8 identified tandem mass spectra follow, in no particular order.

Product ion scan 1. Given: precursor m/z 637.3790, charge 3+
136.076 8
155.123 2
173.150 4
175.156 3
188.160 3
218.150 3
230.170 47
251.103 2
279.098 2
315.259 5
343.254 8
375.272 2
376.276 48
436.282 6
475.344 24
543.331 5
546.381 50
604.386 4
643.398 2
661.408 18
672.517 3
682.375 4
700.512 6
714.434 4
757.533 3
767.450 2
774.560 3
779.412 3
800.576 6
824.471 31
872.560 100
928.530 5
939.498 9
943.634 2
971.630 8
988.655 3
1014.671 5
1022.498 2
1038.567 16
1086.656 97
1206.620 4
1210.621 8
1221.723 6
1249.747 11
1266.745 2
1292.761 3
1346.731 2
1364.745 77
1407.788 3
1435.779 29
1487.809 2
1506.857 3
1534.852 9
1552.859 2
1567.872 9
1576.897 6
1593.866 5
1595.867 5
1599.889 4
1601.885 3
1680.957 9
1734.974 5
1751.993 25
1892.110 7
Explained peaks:
376.276: y1 +K(+229.16)
475.344: y2 +V
546.381: y3 +A
661.408: y4 +D
824.471: y5 +Y
939.498: y6 +D
1038.567: y7 +V
1210.621: y9 +GD
1567.872: y10 +K(+229.16)
343.254: b1 +(+229.16)-L
700.512: b2 +K(+229.16)
757.533: b3 +G
872.560: b4 +D
971.630: b5 +V
1086.656: b6 +D
1364.745: b8 +YD
1435.779: b9 +A
1534.852: b10 +V
643.398: y4-H2O
1346.731: b8-H2O
315.259: a1
672.517: a2
943.634: a5
1407.788: a9
1506.857: a10
251.103: DY-CO internal
279.098: DY internal
136.076: Y immonium
230.170: whole tag
Proposed peptide: (+229.16)-LK(+229.16)GDVDYDAVK(+229.16), probability 99%
Monoisotopic mass: 1909.1129 Da
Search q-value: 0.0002
Precursor neutral mass: 1909.115 Da

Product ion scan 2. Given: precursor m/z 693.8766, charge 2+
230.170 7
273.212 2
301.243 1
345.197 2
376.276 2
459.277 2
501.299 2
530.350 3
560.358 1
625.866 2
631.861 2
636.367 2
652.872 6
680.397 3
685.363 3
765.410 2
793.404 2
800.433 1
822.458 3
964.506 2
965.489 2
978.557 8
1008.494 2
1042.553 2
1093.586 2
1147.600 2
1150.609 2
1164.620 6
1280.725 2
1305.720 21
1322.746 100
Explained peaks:
376.276: y1 +K(+229.16)
1042.553: y6
345.197: b1 +(+229.16)-D
501.299: b2 +R
793.404: b4 +YE
530.350: y3-CH4SO
822.458: y5-CH4SO
978.557: y6-CH4SO
636.367: a3
765.410: a4
685.363: prec-NH3(2+)
230.170: whole tag
Proposed peptide: (+229.16)-DRYEAM(+15.99)K(+229.16), probability 90%
Monoisotopic mass: 1385.7379 Da
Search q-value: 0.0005
Precursor neutral mass: 1385.739 Da

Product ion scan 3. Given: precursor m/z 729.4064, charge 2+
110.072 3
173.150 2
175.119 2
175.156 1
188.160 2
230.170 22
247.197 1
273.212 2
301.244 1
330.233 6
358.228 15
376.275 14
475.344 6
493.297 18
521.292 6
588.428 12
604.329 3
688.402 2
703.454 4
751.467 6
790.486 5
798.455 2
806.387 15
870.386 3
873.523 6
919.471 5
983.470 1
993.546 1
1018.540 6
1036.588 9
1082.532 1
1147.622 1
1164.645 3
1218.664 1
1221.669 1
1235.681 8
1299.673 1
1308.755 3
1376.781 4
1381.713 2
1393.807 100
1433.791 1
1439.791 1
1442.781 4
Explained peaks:
376.275: y1 +K(+229.16)
475.344: y2 +V
588.428: y3 +I
703.454: y4 +D
790.486: y5 +S
358.228: b1 +(+229.16)-Q
521.292: b2 +Y
870.386: b5 +M(+15.99)SD
983.470: b6 +I
1082.532: b7 +V
873.523: y6-CH4SO
1036.588: y7-CH4SO
604.329: b3-CH4SO
806.387: b5-CH4SO
919.471: b6-CH4SO
1018.540: b7-CH4SO
330.233: a1
493.297: a2
230.170: whole tag
Proposed peptide: (+229.16)-QYM(+15.99)SDIVK(+229.16), probability 99%
Monoisotopic mass: 1456.8001 Da
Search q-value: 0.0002
Precursor neutral mass: 1456.798 Da

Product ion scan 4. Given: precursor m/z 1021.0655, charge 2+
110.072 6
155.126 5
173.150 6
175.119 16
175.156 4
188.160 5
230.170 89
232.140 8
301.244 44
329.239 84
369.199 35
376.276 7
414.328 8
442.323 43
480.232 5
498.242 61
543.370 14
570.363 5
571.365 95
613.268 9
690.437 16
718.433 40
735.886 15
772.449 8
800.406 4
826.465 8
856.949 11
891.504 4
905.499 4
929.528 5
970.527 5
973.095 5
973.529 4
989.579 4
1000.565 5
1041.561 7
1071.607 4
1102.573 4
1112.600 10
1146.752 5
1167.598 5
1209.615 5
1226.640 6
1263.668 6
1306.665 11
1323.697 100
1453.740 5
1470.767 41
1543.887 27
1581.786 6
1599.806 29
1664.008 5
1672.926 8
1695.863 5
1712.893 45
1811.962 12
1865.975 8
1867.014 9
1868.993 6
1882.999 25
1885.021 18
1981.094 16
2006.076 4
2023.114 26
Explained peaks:
175.119: y1 +R
232.140: y2 +G
369.199: y3 +H
498.242: y4 +E
613.268: y5 +D
970.527: y6 +K(+229.16)
1041.561: y7 +A
1112.600: y8 +A
1226.640: y9 +N
1323.697: y10 +P
1470.767: y11 +F
735.886: y11(2+)
1599.806: y12 +E
800.406: y12(2+)
1712.893: y13 +I
856.949: y13(2+)
329.239: b1 +(+229.16)-V
442.323: b2 +I
571.365: b3 +E
718.433: b4 +F
929.528: b6 +PN
1000.565: b7 +A
1071.607: b8 +A
1543.887: b10 +K(+229.16)D
772.449: b10(2+)
1672.926: b11 +E
905.499: b12(2+) +H
1867.014: b13 +G
480.232: y4-H2O
1209.615: y9-NH3
1306.665: y10-NH3
1453.740: y11-NH3
1581.786: y12-H2O
1695.863: y13-NH3
301.244: a1
414.328: a2
543.370: a3
690.437: a4
826.465: PNAAK(+229.16)D internal
110.072: H immonium
230.170: whole tag
Proposed peptide: (+229.16)-VIEFPNAAK(+229.16)DEHGR, probability 99%
Monoisotopic mass: 2040.1158 Da
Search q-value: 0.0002
Precursor neutral mass: 2040.116 Da

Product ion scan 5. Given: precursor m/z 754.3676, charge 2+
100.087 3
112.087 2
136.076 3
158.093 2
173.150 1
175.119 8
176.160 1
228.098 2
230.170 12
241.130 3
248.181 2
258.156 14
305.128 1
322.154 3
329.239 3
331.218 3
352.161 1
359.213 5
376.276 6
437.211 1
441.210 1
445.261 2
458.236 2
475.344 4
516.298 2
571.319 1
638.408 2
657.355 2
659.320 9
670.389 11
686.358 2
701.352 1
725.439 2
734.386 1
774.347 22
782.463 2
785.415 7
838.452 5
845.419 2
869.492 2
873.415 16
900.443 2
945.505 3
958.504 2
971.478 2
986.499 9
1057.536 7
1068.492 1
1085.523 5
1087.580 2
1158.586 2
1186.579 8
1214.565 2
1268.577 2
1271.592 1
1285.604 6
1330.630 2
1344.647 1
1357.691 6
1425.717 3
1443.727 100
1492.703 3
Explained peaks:
175.119: y1 +R
322.154: y2 +M(+15.99)
734.386: y6
359.213: b1 +(+229.16)-E
659.320: b4 +NAD
774.347: b5 +D
873.415: b6 +V
986.499: b7 +I
1057.536: b8 +A
1186.579: b9 +E
158.093: y1-NH3
258.156: y2-CH4SO
305.128: y2-NH3
458.236: y4-CH4SO
571.319: y5-CH4SO
670.389: y6-CH4SO
785.415: y7-CH4SO
900.443: y8-CH4SO
971.478: y9-CH4SO
1085.523: y10-CH4SO
331.218: a1
445.261: a2
516.298: a3
845.419: a6
958.504: a7
1158.586: a9
112.087: R-NH3 immonium
230.170: whole tag
Proposed peptide: (+229.16)-ENADDVIAEM(+15.99)R, probability 99%
Monoisotopic mass: 1506.7187 Da
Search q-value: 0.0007
Precursor neutral mass: 1506.721 Da

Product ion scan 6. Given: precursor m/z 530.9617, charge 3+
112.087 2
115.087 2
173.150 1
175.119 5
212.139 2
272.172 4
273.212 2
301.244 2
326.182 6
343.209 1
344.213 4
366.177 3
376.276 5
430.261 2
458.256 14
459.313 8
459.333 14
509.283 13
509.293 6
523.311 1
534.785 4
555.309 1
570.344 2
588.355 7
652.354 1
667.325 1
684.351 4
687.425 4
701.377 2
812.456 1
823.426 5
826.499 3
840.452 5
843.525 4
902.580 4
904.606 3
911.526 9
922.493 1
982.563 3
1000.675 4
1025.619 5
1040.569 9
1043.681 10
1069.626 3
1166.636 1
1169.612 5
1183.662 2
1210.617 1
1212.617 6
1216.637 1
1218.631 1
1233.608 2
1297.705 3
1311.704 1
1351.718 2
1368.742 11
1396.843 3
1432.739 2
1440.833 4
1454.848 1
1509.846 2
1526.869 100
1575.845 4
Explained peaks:
376.276: y1 +K(+229.16)
523.311: y2 +M(+15.99)
652.354: y3 +E
344.213: b1 +(+229.16)-N
458.256: b2 +N
555.309: b3 +P
684.351: b4 +E
840.452: b5 +R
534.785: b7(2+) +VE
459.313: y2-CH4SO
588.355: y3-CH4SO
687.425: y4-CH4SO
843.525: y5-CH4SO
1069.626: y7-CH4SO
1183.662: y8-CH4SO
667.325: b4-NH3
823.426: b5-NH3
922.493: b6-NH3
430.261: a2
812.456: a5
112.087: R-NH3 immonium
Proposed peptide: (+229.16)-NNPERVEM(+15.99)K(+229.16), probability 90%
Monoisotopic mass: 1589.8601 Da
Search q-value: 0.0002
Precursor neutral mass: 1589.863 Da

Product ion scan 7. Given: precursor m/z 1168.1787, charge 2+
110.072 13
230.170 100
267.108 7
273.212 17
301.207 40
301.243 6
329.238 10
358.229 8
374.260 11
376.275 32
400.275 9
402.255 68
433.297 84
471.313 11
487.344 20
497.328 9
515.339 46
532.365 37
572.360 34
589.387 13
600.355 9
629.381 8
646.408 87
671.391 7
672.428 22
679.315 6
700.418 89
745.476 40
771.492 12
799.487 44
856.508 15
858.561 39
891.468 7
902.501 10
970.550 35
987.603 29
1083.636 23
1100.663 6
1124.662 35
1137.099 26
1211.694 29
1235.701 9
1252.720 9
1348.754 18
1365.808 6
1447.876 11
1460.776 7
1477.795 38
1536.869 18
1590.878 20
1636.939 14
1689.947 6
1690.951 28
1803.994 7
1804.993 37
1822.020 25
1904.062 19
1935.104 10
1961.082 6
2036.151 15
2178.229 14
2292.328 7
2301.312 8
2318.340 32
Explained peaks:
376.275: y1 +K(+229.16)
433.297: y2 +G
532.365: y3 +V
646.408: y4 +N
745.476: y5 +V
858.561: y6 +L
987.603: y7 +E
1124.662: y8 +H
1252.720: y9 +Q
1365.808: y10 +L
1536.869: y12 +GN
301.207: b1 +(+229.16)-A
402.255: b2 +T
515.339: b3 +I
572.360: b4 +G
700.418: b5 +Q
799.487: b6 +V
856.508: b7 +G
970.550: b8 +N
1083.636: b9 +L
1211.694: b10 +Q
1348.754: b11 +H
1477.795: b12 +E
1590.878: b13 +L
1689.947: b14 +V
1803.994: b15 +N
902.501: b15(2+)
629.381: y4-NH3
1235.701: y9-NH3
497.328: b3-H2O
1460.776: b12-NH3
273.212: a1
374.260: a2
487.344: a3
672.428: a5
771.492: a6
267.108: HE internal
110.072: H immonium
230.170: whole tag
Proposed peptide: (+229.16)-ATIGQVGNLQHELVNVGK(+229.16), probability 99%
Monoisotopic mass: 2334.3425 Da
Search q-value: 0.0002
Precursor neutral mass: 2334.343 Da

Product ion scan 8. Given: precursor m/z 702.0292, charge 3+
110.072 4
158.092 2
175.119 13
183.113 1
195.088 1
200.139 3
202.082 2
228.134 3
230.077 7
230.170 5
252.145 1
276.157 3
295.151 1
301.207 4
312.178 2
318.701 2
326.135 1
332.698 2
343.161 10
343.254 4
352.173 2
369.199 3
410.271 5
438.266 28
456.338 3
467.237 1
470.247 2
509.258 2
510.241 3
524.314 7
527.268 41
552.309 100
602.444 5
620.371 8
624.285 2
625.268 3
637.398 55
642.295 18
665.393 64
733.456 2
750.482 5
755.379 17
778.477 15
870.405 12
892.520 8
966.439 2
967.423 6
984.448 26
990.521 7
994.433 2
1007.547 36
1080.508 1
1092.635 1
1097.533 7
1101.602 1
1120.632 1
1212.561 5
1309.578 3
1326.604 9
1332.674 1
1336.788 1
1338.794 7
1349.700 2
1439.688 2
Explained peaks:
175.119: y1 +R
312.178: y2 +H
369.199: y3 +G
470.247: y4 +T
527.268: y5 +G
642.295: y6 +D
755.379: y7 +I
870.405: y8 +D
984.448: y9 +N
1097.533: y10 +I
1212.561: y11 +D
1326.604: y12 +N
1439.688: y13 +I
301.207: b1 +(+229.16)-A
438.266: b2 +H
552.309: b3 +N
665.393: b4 +I
778.477: b5 +I
892.520: b6 +N
1007.547: b7 +D
1120.632: b8 +I
1349.700: b10 +ND
158.092: y1-NH3
295.151: y2-NH3
352.173: y3-NH3
509.258: y5-H2O
510.241: y5-NH3
624.285: y6-H2O
625.268: y6-NH3
966.439: y9-H2O
967.423: y9-NH3
1080.508: y10-NH3
1309.578: y12-NH3
990.521: b7-NH3
1332.674: b10-NH3
410.271: a2
524.314: a3
637.398: a4
750.482: a5
1092.635: a8
195.088: GH internal
200.139: NI-CO internal
202.082: ND-CO internal
228.134: NI internal
230.077: ND internal
343.161: IND internal
110.072: H immonium
230.170: whole tag
Proposed peptide: (+229.16)-AHNIINDINDIDGTGHR, probability 99%
Monoisotopic mass: 2103.0660 Da
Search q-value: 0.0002
Precursor neutral mass: 2103.066 Da

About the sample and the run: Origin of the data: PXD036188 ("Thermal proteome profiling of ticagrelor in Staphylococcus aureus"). Species of origin: Staphylococcus aureus. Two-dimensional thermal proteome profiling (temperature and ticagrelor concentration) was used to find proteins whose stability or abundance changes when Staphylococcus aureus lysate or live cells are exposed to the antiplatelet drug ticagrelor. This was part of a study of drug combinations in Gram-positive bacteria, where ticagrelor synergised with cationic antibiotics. Proteins were subjected to digestion with trypsin. Mass spectrometer used: Q Exactive.